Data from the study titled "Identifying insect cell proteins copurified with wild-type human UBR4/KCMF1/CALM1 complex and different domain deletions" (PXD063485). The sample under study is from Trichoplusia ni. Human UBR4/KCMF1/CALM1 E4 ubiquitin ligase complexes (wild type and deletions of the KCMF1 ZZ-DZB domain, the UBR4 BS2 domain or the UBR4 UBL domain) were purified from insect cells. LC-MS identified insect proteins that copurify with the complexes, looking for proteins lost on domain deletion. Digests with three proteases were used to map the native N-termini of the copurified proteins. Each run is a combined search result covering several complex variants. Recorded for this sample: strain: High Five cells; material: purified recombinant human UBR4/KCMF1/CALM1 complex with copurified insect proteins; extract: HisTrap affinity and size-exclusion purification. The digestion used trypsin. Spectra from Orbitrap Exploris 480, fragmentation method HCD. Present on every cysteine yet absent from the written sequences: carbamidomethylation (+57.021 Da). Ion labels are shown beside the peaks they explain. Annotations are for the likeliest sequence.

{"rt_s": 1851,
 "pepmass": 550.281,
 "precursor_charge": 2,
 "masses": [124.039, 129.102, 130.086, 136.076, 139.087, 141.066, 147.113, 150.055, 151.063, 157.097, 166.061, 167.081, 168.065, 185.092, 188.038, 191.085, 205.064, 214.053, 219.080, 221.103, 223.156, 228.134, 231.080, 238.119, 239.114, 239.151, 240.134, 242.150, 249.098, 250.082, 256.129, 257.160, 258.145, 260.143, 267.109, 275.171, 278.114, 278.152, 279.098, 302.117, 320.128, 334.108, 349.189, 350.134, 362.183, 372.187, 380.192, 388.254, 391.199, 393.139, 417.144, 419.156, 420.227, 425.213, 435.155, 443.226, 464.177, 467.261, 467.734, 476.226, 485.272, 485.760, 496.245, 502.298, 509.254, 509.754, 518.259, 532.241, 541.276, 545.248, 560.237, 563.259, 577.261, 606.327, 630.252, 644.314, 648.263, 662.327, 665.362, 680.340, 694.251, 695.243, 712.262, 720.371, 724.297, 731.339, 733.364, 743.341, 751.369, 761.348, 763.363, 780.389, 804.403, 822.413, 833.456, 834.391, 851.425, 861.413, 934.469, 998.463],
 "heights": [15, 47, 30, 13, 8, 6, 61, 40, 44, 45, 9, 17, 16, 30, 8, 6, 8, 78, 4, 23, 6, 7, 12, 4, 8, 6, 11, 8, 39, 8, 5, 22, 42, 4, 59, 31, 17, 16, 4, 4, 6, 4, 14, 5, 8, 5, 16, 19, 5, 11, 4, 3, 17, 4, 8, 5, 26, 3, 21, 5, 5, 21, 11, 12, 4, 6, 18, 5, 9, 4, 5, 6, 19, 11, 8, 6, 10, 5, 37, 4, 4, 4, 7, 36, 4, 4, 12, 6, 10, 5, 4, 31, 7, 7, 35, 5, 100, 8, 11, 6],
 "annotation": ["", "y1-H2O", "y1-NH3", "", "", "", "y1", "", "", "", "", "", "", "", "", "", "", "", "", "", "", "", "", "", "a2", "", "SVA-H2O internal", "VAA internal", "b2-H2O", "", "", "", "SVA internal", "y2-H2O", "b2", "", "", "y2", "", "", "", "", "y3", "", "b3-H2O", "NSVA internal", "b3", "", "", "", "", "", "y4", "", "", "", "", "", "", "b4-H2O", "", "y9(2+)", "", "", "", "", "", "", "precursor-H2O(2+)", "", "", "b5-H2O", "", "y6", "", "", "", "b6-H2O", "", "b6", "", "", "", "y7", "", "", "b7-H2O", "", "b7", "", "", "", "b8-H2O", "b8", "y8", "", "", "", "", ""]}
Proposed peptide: EHINSVAAMK
Reliability: 0.99
Intensity explained: 36%
Protein match: Dynein heavy chain, cytoplasmic (LOC113503403, A0A7E5WLB6)
Protein positions: 1491-1500
Stretches of unproven order: S5-V6